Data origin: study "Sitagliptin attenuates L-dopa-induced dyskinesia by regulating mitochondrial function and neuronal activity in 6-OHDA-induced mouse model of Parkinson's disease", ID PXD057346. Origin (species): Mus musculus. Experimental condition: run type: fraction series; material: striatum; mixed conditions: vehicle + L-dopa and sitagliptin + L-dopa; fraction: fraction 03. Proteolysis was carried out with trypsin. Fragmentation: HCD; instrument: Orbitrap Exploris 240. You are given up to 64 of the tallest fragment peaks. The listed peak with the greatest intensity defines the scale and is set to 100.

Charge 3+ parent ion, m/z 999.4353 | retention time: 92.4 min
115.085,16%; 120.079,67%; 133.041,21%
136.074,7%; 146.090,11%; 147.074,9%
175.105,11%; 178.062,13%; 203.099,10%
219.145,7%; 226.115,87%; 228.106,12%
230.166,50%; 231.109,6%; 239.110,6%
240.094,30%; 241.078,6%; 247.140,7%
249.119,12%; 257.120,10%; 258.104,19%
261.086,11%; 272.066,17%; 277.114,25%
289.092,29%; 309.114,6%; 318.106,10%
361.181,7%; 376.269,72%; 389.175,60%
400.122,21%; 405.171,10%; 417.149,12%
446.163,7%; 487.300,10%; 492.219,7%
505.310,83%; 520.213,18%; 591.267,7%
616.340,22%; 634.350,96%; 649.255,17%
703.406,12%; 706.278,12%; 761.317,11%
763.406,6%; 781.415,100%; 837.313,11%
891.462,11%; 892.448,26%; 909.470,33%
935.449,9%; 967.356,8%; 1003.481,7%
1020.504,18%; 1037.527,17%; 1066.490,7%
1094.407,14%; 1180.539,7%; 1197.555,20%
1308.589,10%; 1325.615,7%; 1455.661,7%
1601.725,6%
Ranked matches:
1) TTPQYMEGMEQVFEQC[Carbamidomethyl]QQFEEK[TMT6plex] - 0.99
PTMs: carbamidomethylation on C16 and a TMT 6/10/11-plex tag on K22 | Formula: C126[13C]4H195N30[15N]O44S3 | Precursor mass error: -13.3 ppm | Matched intensity: 83% | Cleavages seen: 11 of 21
Peak identities:
120.079	imm. F
133.041	imm. C(cam)
136.074	imm. Y
175.105	a2
203.099	b2
219.145	VF-CO internal
226.115	PQ internal
230.166	whole tag
240.094	EQ-H2O internal
247.140	VF internal
249.119	FE-CO internal
257.120	QQ internal
258.104	EQ internal
261.086	ME internal
277.114	FE internal
289.092	QC[Carbamidomethyl] internal
318.106	MEG internal
376.269	y1
389.175	PQY internal
405.171	FEQ internal
417.149	QC[Carbamidomethyl]Q internal
446.163	GMEQ internal
487.300	y2-H2O
505.310	y2
520.213	PQYM internal
591.267	b5
616.340	y3-H2O
634.350	y3
649.255	PQYME internal
706.278	PQYMEG internal
763.406	y4-H2O
781.415	y4
891.462	y5-H2O
892.448	y5-NH3
909.470	y5
1020.504	y6-NH3
1037.527	y6
1180.539	y7-NH3
1197.555	y7
1308.589	y8-NH3
1325.615	y8
1601.725	y10